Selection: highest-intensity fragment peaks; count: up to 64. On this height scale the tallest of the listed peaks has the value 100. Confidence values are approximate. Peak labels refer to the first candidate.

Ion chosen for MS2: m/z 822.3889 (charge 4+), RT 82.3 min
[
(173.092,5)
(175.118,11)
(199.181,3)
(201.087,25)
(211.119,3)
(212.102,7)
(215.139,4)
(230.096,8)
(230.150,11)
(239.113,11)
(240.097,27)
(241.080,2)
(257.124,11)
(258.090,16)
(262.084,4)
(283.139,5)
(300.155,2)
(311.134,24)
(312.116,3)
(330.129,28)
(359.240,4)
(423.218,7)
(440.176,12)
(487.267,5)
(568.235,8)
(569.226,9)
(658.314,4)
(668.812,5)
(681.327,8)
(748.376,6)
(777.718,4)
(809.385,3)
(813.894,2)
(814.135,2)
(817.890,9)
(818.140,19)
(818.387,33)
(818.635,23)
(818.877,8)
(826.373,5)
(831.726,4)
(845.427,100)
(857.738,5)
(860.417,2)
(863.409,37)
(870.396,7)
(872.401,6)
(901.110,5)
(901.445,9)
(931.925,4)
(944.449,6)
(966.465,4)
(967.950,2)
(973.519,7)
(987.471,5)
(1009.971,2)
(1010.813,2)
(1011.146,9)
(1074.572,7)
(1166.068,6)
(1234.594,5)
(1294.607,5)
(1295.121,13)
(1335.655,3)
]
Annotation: 173.092 (internal AT), 175.118 (y1), 201.087 (internal AE), 212.102 (internal PN), 230.096 (internal PC[Carbamidomethyl]-CO), 230.150 (internal TK), 239.113 (b2-H2O), 240.097 (b2-NH3), 257.124 (b2), 258.090 (internal PC[Carbamidomethyl]), 262.084 (internal TC[Carbamidomethyl]), 283.139 (internal PNA), 311.134 (b3-NH3), 312.116 (internal AEE-H2O), 330.129 (internal AEE), 423.218 (y8 2+), 440.176 (b4-NH3), 487.267 (y9 2+), 568.235 (b5-H2O), 569.226 (b5-NH3), 658.314 (internal PC[Carbamidomethyl]PFR), 681.327 (b6-H2O), 748.376 (y7), 777.718 (y21 3+), 809.385 (y15 2+), 817.890 (p-H2O 4+), 818.140 (p-NH3 4+), 818.387 (p-NH3 4+ 13C), 818.635 (p-NH3 4+ 13C2), 826.373 (b14-H2O 2+), 845.427 (y8), 863.409 (y23 3+), 901.110 (y24 3+), 901.445 (y24 3+ 13C), 931.925 (b16-H2O 2+), 967.950 (b17-NH3 2+), 973.519 (y9), 1010.813 (y27 3+), 1074.572 (y10), 1166.068 (y21 2+), 1234.594 (y11), 1294.607 (y23 2+), 1335.655 (y12)
Sequences that fit:
1. QQAEEIPC[Carbamidomethyl]PFRPDTPNATC[Carbamidomethyl]TKPGGVC[Carbamidomethyl]SIR | 90%
Calculated monoisotopic mass: 3285.5329 Da; Precursor error: -1.9 ppm; From protein: Restriction endonuclease type II NotI domain-containing protein (SPO1048, Q5LUK6); Position in protein: 75-103; Species: Ruegeria pomeroyi; Neutral mass: 3285.526 Da; Stretches of unproven order: A3-E5, P7-C8, P9-T14, P15-A17, G23-I28

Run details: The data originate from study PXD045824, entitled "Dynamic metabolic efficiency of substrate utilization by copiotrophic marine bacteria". Species in the dataset: Alteromonas macleodii and Ruegeria pomeroyi DSS-3. Conditions of this sample: strain: DSS-3; material: cells; medium: acetate. Digested with trypsin. MS used: Orbitrap Fusion.